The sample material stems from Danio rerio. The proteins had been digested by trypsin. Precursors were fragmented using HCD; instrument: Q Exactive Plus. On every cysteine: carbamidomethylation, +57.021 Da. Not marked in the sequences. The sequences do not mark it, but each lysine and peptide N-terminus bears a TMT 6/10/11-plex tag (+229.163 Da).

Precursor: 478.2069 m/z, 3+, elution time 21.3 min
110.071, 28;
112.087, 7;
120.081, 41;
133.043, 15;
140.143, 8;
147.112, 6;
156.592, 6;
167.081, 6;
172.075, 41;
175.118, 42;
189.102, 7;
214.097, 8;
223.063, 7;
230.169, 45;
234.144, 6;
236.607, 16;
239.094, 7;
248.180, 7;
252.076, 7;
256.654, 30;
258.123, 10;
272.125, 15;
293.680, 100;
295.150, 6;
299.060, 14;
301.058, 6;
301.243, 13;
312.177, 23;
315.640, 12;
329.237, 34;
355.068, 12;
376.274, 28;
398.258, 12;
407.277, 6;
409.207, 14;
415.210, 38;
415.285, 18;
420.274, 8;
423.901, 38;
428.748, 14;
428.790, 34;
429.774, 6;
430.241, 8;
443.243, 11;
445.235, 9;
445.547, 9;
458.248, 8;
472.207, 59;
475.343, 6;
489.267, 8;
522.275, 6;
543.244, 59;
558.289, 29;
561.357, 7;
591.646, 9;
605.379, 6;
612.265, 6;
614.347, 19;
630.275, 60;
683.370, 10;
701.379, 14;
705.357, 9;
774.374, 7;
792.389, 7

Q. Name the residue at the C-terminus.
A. The residue is arginine (R).

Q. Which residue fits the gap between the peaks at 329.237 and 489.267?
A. gap=160.030; residue=cysteine (C) with carbamidomethylation; residue mass=160.031

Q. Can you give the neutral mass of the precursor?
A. Neutral mass = 3 × (m/z − 1.00728) = 1431.599 Da.

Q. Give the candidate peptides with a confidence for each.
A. VCS(+79.97)FSACHR
Est. probability: 99%

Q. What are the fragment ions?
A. imm. H (110.071), imm. R-NH3 (112.087), imm. F (120.081), imm. C(cam) (133.043), y2²⁺ (156.592), y1 (175.118), cleaved tag (230.169), y3²⁺ (236.607), y4²⁺ (272.125), y2-NH3 (295.150), a1 (301.243), y2 (312.177), y5²⁺ (315.640), b1 (329.237), p-H3PO4³⁺ (445.547), y3 (472.207), b2 (489.267), y4 (543.244), b3-H3PO4 (558.289), y5-H2O (612.265), y5 (630.275), b4-H3PO4 (705.357), b5-H3PO4 (792.389)